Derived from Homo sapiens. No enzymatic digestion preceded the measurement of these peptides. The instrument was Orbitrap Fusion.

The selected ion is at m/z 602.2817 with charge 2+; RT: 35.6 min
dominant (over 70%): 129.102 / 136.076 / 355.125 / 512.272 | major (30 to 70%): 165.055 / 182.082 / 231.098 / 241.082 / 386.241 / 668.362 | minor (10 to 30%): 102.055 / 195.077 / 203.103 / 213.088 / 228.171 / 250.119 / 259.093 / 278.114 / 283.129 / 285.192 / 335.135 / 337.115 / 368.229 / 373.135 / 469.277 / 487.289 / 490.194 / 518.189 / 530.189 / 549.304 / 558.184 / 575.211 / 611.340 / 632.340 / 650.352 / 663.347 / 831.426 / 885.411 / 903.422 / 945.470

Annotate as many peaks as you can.
355.125 = b3-H2O | 136.076 = imm(Y) | 512.272 = y4 | 241.082 = b2-H2O | 668.362 = y6 | 182.082 = y1 | 231.098 = a2 | 386.241 = int(GVKT) | 250.119 = int(NY-CO) | 575.211 = b5-H2O | 259.093 = b2 | 518.189 = b4-H2O | 283.129 = y2 | 335.135 = int(NYG) | 102.055 = a1 | 278.114 = int(NY) | 831.426 = y7 | 903.422 = b8-H2O | 650.352 = y6-H2O | 611.340 = y5 | 945.470 = y8 | 373.135 = b3 | 203.103 = int(TT) | 285.192 = int(GVK) | 228.171 = int(VK)

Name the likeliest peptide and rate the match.
EENYGVKTTY, probability 99%

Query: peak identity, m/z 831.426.
At m/z 831.426 the ion is y7, which denotes the last 7 residues (YGVKTTY), charge 1+.